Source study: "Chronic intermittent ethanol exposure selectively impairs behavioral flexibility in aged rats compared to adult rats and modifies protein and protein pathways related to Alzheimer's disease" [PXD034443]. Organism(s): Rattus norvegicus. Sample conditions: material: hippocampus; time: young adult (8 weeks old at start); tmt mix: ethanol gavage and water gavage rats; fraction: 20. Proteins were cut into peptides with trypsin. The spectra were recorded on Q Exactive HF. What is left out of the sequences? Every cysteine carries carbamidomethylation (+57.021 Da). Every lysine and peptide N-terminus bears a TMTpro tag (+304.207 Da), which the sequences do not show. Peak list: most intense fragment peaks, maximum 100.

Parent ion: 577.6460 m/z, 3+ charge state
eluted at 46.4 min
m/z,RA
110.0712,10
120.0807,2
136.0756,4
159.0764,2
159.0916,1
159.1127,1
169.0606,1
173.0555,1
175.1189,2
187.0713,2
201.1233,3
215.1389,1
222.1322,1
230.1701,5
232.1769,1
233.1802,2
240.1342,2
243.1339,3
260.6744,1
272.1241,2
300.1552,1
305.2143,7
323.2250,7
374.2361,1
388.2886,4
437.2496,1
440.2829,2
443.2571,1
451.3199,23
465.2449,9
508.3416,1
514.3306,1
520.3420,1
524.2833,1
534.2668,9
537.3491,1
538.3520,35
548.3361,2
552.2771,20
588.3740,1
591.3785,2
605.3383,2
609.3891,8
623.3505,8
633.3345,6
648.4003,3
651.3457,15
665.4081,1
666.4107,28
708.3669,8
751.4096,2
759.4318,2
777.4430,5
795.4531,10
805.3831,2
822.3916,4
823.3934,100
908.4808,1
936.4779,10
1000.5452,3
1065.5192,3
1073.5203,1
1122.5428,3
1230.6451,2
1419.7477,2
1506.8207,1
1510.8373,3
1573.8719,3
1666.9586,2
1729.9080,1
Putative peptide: CSVGDIEGASK
Confidence: 0.99
Alternatives: n/a
Mods: only the fixed ones
Elemental formula: C60[13C]14H125N15[15N]4O25S
Precursor error: -0.2 ppm
Matched intensity: 80%
Backbone bonds with an ion: 10 of 10
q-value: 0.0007
Precursor neutral mass: 1729.916 Da
Fragment assignments:
m/z 823.3934: b(5)
m/z 538.3520: y(2)
m/z 666.4107: y(4)
m/z 451.3199: y(1)
m/z 552.2771: b(2)
m/z 651.3457: b(3)
m/z 795.4531: y(5)
m/z 936.4779: b(6)
m/z 465.2449: b(1)
m/z 534.2668: b(2)-H2O
m/z 609.3891: y(3)
m/z 708.3669: b(4)
m/z 623.3505: a(3)
m/z 305.2143: tag ion
m/z 633.3345: b(3)-H2O
m/z 777.4430: y(5)-H2O
m/z 648.4003: y(4)-H2O
m/z 1065.5192: b(7)
m/z 1122.5428: b(8)
m/z 243.1339: int IE
m/z 187.0713: int EG
m/z 272.1241: int VGD
m/z 591.3785: y(3)-H2O
m/z 805.3831: b(5)-H2O
m/z 159.0764: int AS
m/z 908.4808: a(6)
m/z 215.1389: int IE-CO
m/z 520.3420: y(2)-H2O
m/z 169.0606: int EG-H2O
m/z 300.1552: int IEG
m/z 524.2833: a(2)
m/z 260.6744: y(2)-H2O++
m/z 173.0555: int GD
m/z 437.2496: a(1)